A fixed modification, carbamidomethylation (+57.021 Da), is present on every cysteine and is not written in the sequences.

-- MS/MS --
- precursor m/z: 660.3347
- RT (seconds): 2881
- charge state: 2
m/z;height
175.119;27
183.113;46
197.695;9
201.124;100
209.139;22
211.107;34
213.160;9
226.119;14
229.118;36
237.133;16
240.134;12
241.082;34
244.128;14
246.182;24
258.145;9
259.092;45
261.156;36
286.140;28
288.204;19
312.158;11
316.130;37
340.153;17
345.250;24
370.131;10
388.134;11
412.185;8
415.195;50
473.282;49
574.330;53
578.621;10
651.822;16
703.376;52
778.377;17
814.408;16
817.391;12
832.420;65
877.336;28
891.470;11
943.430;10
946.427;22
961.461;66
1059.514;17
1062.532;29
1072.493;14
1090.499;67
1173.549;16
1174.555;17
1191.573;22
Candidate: KEGNLGSMELNK (very high, 99%)
Elemental formula: C54H94N16O20S | Share of listed intensity explained: 20% | Bond coverage: 8 of 11 | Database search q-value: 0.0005 | Source protein: Threonine--tRNA ligase (thrS, O67583)
Annotation:
mz,ion
240.13,b2-18
244.13,y2-17
258.15,b2
261.16,y2
412.19,b4-17
651.82,precursor-17^2
778.38,y7
817.39,b8
891.47,y8
946.43,b9
1059.51,b10
1062.53,y10
1173.55,b11
1174.56,y11-17
1191.57,y11

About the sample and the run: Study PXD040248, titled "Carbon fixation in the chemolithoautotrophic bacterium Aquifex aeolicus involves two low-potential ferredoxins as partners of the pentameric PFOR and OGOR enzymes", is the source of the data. In terms of species, the sample is from Aquifex aeolicus. Conditions of this sample: strain: VF5; material: cells; medium: SME mineral medium with thiosulfate under H2/CO2; time: late exponential phase; extract: total protein extract (5% SDS), S-Trap digestion. Proteins were subjected to digestion with trypsin. Acquisition details: instrument Q Exactive, fragmentation HCD.